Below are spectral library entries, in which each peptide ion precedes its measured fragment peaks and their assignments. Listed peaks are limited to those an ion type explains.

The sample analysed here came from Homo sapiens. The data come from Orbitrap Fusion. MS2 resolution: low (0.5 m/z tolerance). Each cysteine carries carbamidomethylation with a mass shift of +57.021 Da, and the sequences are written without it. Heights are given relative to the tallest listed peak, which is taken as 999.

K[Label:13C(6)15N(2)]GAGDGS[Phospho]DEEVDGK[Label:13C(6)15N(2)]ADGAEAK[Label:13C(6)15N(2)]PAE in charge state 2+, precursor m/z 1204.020
294.04 47 a4
316.12 183 y3
437.10 88 b5
452.12 74 y4
523.18 48 y5
780.30 91 y8
873.96 48 y17^2
997.45 623 b21-98^2
1046.60 132 b21^2
1081.50 69 b23-98^2
1084.52 55 y11-18
1094.90 56 b22^2
1107.41 55 y22^2
1141.51 49 y12-18
1150.38 202 b12-98
1155.19 999 prec-98^2
1159.50 129 y12
1160.35 70 y12 13C
1195.11 117 prec-18^2
1248.31 79 b12
1274.55 100 y13
1275.63 49 y13 13C
1529.51 72 b16-98
P(correct): 0.99

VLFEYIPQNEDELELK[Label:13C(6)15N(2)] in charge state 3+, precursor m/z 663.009
185.13 999 a2
199.12 562 y3^2
213.16 680 b2
268.22 537 y2
342.16 256 b3-18
489.28 304 b4
510.33 291 y4
553.26 236 b9^2
611.85 619 y10^2
639.37 263 y5
652.35 345 b5
754.41 458 y6
755.33 253 y6 13C
997.45 620 y8
998.47 387 y8 13C
1222.52 655 y10
1223.50 494 y10 13C
P(correct): 0.99

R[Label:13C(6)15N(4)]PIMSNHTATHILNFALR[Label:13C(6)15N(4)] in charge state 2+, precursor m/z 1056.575
167.06 29 y1-18
185.09 111 y1
685.44 54 b12^2
709.34 22 b6
743.24 25 y6
759.46 27 y13^2
846.36 18 b7
872.61 51 b15^2
973.61 54 y17^2
1047.83 999 prec-18^2
1119.49 18 b10
1266.64 26 y11
1267.62 20 y11 13C
P(correct): 0.99

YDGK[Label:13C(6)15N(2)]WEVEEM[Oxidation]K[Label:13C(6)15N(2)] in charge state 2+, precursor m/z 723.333
137.11 999 y1-18
155.09 224 y1
159.03 90 W immonium
251.03 151 a2
279.09 162 b2
302.15 283 y2
454.13 108 b4-18
542.24 89 y4-18
560.29 149 y4
658.30 155 b5
659.30 211 y5
660.41 94 y5 13C
714.46 110 prec-18^2
788.29 134 y6
974.39 279 y7
975.37 187 y7 13C
P(correct): 0.99

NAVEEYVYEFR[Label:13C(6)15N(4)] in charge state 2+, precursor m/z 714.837
136.12 168 Y immonium
158.05 600 a2
167.01 71 y1-18
185.08 207 y1
186.09 566 b2
267.17 113 b3-18
268.16 172 b3-17
285.13 494 b3
314.14 103 y2-18
332.18 380 y2
397.18 45 b4-17
461.21 112 y3
606.23 76 y4-18
624.24 338 y4
625.23 135 y4 13C
723.34 290 y5
724.37 127 y5 13C
886.37 502 y6
887.36 229 y6 13C
997.33 51 y7-18
1015.41 518 y7
1016.45 326 y7 13C
1126.40 137 y8-18
1144.44 999 y8
1145.44 643 y8 13C
1243.49 364 y9
P(correct): 0.99